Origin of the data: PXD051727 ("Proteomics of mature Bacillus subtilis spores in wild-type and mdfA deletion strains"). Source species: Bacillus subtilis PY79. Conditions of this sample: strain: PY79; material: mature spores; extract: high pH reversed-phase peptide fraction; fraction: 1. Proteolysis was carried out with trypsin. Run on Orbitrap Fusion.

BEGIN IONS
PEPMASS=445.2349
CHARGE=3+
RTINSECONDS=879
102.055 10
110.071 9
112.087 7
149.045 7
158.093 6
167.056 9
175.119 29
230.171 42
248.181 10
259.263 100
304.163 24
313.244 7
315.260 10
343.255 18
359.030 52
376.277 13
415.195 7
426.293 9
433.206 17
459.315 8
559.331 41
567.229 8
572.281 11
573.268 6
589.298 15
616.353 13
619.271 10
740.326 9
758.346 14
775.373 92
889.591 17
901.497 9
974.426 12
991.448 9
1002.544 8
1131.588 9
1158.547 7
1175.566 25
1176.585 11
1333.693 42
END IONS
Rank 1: (+229.16)-LTDGEREER
Confidence: very strong
Lower-ranked matches: none
Modifications: a TMT 6/10/11-plex tag on the N-terminus
Bonds covered: 6 of 8
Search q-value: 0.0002
From protein: Uncharacterized protein YpgR (ypgR, P54169)
Order taken from the database: T2-D3, E5-R6
Ion assignments: 175.119: y1, 304.163: y2, 433.206: y3, 775.373: y6, 991.448: y8, 343.255: b1, 559.331: b3, 616.353: b4, 901.497: b6, 158.093: y1-NH3, 415.195: y3-H2O, 572.281: y4-NH3, 758.346: y6-NH3, 974.426: y8-NH3, 426.293: b2-H2O, 315.260: a1, 1333.693: parent, 102.055: imm. E, 112.087: imm. R-NH3, 230.171: cleaved tag